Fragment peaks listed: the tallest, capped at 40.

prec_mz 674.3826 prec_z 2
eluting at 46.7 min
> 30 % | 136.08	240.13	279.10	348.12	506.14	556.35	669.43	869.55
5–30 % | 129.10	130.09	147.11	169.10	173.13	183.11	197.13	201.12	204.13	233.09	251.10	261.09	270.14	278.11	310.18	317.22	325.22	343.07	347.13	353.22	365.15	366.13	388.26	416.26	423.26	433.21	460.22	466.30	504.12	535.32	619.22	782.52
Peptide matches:
* YNSLSILPAALGK with an M+1 precursor (prob. 60%)
* YN(+0.98)SLSILPAALGK (prob. 25%)
A deamidated peptide is hard to tell from a heavier isotope of the unmodified one.
Organism: Homo sapiens; Neutral mass: 1346.751 Da (M+1 peak)
Ion assignments (top candidate): y1 147.11, y2 204.13, y3 317.22, y4 388.26, y6 556.35, y7 669.43, y8 782.52, y9 869.55, b2 278.11, b3 365.15, y1-H2O 129.10, y1-NH3 130.09, b2-NH3 261.09, b3-H2O 347.13, b3-NH3 348.12, b4-H2O 460.22, int(PA) 169.10, int(SL-CO) 173.13, int(SL-H2O) 183.11, int(SL) 201.12, int(PAA) 240.13, int(LPAA) 353.22, imm Y 136.08

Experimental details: Organism(s): Homo sapiens. The sample was digested using trypsin. Fragmentation method: HCD.